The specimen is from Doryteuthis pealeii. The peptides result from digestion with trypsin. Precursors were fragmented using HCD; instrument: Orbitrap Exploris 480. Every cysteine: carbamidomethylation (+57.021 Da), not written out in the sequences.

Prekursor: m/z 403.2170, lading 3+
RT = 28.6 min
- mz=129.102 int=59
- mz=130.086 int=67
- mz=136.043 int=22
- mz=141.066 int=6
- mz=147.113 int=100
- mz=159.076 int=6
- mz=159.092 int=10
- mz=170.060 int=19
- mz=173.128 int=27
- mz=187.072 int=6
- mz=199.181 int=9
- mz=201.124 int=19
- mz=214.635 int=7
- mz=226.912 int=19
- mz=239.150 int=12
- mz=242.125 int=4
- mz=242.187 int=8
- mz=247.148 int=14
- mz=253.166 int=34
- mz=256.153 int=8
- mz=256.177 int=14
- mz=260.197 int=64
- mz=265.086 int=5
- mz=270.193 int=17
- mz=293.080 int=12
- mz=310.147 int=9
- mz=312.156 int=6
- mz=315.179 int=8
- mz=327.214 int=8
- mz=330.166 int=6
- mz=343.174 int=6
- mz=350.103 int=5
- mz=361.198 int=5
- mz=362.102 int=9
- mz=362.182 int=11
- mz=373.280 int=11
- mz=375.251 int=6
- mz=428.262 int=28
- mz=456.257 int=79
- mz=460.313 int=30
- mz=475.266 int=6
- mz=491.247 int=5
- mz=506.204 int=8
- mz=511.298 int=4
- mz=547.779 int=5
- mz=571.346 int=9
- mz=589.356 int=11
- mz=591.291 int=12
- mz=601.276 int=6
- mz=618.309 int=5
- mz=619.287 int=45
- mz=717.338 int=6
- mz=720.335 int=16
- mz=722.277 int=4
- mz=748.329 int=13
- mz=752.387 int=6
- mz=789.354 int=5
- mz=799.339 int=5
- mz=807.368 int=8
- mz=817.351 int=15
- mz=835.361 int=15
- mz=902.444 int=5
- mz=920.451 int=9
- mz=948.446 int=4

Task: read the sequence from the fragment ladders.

The neutral mass is 1206.629 Da for the 3+ precursor at m/z 403.2170.

y ladder, starting at 19.018 for water plus a proton, read from the C-terminus:
y1 147.113: +128.095 = K
y2 260.197: +113.084 = L/I
y3 373.280: +113.083 = L/I
y4 460.313: +87.033 = S
y5 589.356: +129.043 = E
y6 752.387: +163.031 = M(+31.99)
Spacing between the final y ion and MH+: 455.25 = a stretch of undetermined residues

b series, reading in from the N-terminus, initial value a proton (1.007):
b2 270.193: +269.186 = a gap that could be L/I + R
b3 327.214: +57.021 = G
b4 456.257: +129.043 = E
b5 619.287: +163.030 = M(+31.99)
b6 748.329: +129.042 = E
b7 835.361: +87.032 = S
b8 948.446: +113.085 = L/I
The gap from the last b ion to the whole peptide (MH+, less water) is 241.18, which corresponds to a gap that could be K + L/I

Sequence with mass gaps: <269.186>GEM[+31.9898]ESLLK. Leu and Ile weigh the same, so both are written L.

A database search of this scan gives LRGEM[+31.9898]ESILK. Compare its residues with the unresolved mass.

269.186 = LR (calculated 269.185)
Total: 1206.628 Da calculated, 1206.629 Da from the precursor.

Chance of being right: 0.90
Identified fragments: y1-H2O (129.102); y1-NH3 (130.086); y1 (147.113); int. GE-CO (159.076); int. SI-CO (173.128); int. GE (187.072); int. SI (201.124); y2-H2O (242.187); b2-NH3 (253.166); y2 (260.197); int. EM[+31.9898]-CO (265.086); b2 (270.193); int. EM[+31.9898] (293.080); b5++ (310.147); int. ESI-H2O (312.156); b3 (327.214); int. ESI (330.166); int. RGE (343.174); int. GEM[+31.9898] (350.103); y3 (373.280); a4 (428.262); b4 (456.257); y4 (460.313); int. RGEM[+31.9898] (506.204); y9++ (547.779); y5-H2O (571.346); y5 (589.356); a5 (591.291); b5-H2O (601.276); b5 (619.287); a6 (720.335); b6 (748.329); y6 (752.387); a7 (807.368); b7-H2O (817.351); b7 (835.361); a8 (920.451); b8 (948.446)